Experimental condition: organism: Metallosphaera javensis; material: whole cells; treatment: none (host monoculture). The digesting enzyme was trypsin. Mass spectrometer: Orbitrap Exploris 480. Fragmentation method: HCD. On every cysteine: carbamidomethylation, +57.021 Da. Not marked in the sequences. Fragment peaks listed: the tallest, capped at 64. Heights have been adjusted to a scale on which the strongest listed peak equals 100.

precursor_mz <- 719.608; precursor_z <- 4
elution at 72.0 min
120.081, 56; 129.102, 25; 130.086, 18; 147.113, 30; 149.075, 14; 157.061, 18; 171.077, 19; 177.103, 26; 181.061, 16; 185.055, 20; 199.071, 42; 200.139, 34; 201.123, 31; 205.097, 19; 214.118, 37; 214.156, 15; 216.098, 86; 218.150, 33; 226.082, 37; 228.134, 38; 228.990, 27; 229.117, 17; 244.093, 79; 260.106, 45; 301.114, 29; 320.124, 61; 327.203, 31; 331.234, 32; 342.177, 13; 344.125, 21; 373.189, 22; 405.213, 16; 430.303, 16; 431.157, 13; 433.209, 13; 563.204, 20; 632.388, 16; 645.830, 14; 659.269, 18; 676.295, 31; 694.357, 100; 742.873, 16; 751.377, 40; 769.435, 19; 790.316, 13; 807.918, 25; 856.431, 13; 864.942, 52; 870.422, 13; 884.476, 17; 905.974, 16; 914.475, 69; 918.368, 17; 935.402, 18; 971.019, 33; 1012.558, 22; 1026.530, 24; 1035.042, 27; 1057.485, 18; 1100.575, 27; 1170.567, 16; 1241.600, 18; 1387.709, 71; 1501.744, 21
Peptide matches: {"NEGFDVMQIINLNPYDKDHAMVLAK": "99%"}
PTMs: none
Theoretical neutral mass: 2874.4044 Da
Peak labels:
- 147.113: y1
- 218.150: y2
- 331.234: y3
- 430.303: y4
- 632.388: y6
- 769.435: y7
- 884.476: y8
- 1012.558: y9
- 645.830: y11²⁺
- 1387.709: y12
- 694.357: y12²⁺
- 1501.744: y13
- 751.377: y13²⁺
- 807.918: y14²⁺
- 864.942: y15²⁺
- 244.093: b2
- 301.114: b3
- 563.204: b5
- 129.102: y1-H2O
- 130.086: y1-NH3
- 200.139: y2-H2O
- 201.123: y2-NH3
- 742.873: y13-NH3²⁺
- 856.431: y15-NH3²⁺
- 226.082: b2-H2O
- 431.157: b4-NH3
- 216.098: a2
- 177.103: internal GF-CO
- 205.097: internal GF
- 228.134: internal IN
- 260.106: internal MQ
- 320.124: internal GFD
- 342.177: internal NLN
- 373.189: internal MQI
- 120.081: imm. F